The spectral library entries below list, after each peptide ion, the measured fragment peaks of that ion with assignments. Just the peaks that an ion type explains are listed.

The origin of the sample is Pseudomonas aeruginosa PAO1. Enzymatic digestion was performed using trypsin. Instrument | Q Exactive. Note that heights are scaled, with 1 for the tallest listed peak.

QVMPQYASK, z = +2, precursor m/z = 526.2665
84.045 [0.090] <immonium Q-NH3>
84.081 [0.092] <immonium K-NH3>
101.071 [0.127] <a1>
104.053 [0.849] <immonium M>
129.102 [0.124] <y1-H2O>
130.086 [0.072] <y1-NH3>
136.076 [0.094] <immonium Y>
147.113 [0.136] <y1>
198.124 [0.018] <PQ-CO internal>
200.139 [0.616] <a2>
210.124 [0.316] <b2-H2O>
211.108 [0.066] <b2-NH3>
216.134 [0.061] <y2-H2O>
226.118 [0.258] <PQ internal>
228.134 [0.283] <b2>
234.145 [0.204] <y2>
305.182 [0.164] <y3>
338.670 [0.016] <y6-NH3++>
341.164 [0.163] <b3-H2O>
342.146 [0.061] <b3-NH3>
347.182 [0.565] <y6++>
357.159 [0.038] <MPQ internal>
359.175 [0.044] <b3>
363.165 [0.017] <QYA internal>
389.182 [0.160] <PQY internal>
412.703 [0.050] <y7++>
460.220 [0.127] <PQYA internal>
468.246 [0.278] <y4>
517.261 [0.502] <parent-H2O++>
520.223 [0.041] <MPQY internal>
547.251 [0.056] <PQYAS internal>
566.274 [0.084] <b5-H2O>
578.298 [0.020] <y5-H2O>
579.283 [0.062] <y5-NH3>
596.304 [0.094] <y5>
675.347 [0.040] <y6-H2O>
693.358 [1.000] <y6>
729.336 [0.086] <b6-H2O>
800.380 [0.057] <b7-H2O>
806.383 [0.041] <y7-H2O>
824.397 [0.385] <y7>
923.469 [0.017] <y8>
How sure: 0.99

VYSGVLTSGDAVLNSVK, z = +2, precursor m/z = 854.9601
136.076 [0.416] <immonium Y>
235.144 [0.454] <a2>
244.129 [0.333] <SGV internal>
263.140 [0.093] <b2>
389.184 [0.101] <b4-H2O>
407.190 [0.265] <b4>
447.253 [0.106] <y4>
478.265 [0.115] <a5>
506.260 [0.120] <b5>
560.339 [0.170] <y5>
902.494 [0.400] <y9>
989.522 [0.621] <y10>
1090.575 [1.000] <y11>
1203.658 [0.883] <y12>
1359.757 [0.098] <y14>
1446.788 [0.342] <y15>
How sure: 0.99

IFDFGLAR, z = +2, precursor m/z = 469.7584
86.097 [1.000] <immonium L/I>
120.081 [0.408] <immonium F>
175.119 [0.095] <y1>
233.165 [0.367] <a2>
246.155 [0.027] <y2>
261.160 [0.087] <b2>
376.185 [0.025] <b3>
416.261 [0.128] <y4>
563.330 [0.242] <y5>
678.356 [0.385] <y6>
825.424 [0.144] <y7>
How sure: 0.99

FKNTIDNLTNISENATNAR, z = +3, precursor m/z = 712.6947
173.092 [0.041] <AT internal>
175.119 [0.044] <y1>
200.139 [0.103] <NL-CO internal>
216.098 [0.085] <NT internal>
217.081 [0.029] <SE internal>
228.134 [0.049] <NL internal>
230.076 [0.043] <DN internal>
246.156 [0.042] <y2>
276.170 [0.084] <b2>
311.171 [0.030] <NTI-H2O internal>
329.181 [0.052] <NTI internal>
343.163 [0.041] <IDN internal>
360.198 [0.059] <y3>
390.214 [0.027] <b3>
444.210 [0.035] <NTID internal>
461.246 [0.209] <y4>
532.284 [0.176] <y5>
572.297 [0.028] <b10-H2O++>
581.301 [0.028] <b10++>
604.345 [0.062] <b5>
629.295 [0.036] <y6-NH3>
646.326 [0.393] <y6>
719.373 [0.045] <b6>
757.362 [0.030] <y7-H2O>
758.343 [0.056] <y7-NH3>
775.369 [0.341] <y7>
833.416 [0.077] <b7>
844.392 [0.076] <y8-H2O>
845.378 [0.108] <y8-NH3>
862.401 [1.000] <y8>
946.499 [0.068] <b8>
958.455 [0.027] <y9-NH3>
975.484 [0.142] <y9>
1029.527 [0.026] <b9-H2O>
1030.521 [0.039] <b9-NH3>
1047.544 [0.053] <b9>
1072.500 [0.049] <y10-NH3>
1089.528 [0.185] <y10>
1143.582 [0.033] <b10-H2O>
1144.565 [0.038] <b10-NH3>
1161.590 [0.144] <b10>
1173.538 [0.030] <y11-NH3>
1190.573 [0.073] <y11>
How sure: 0.99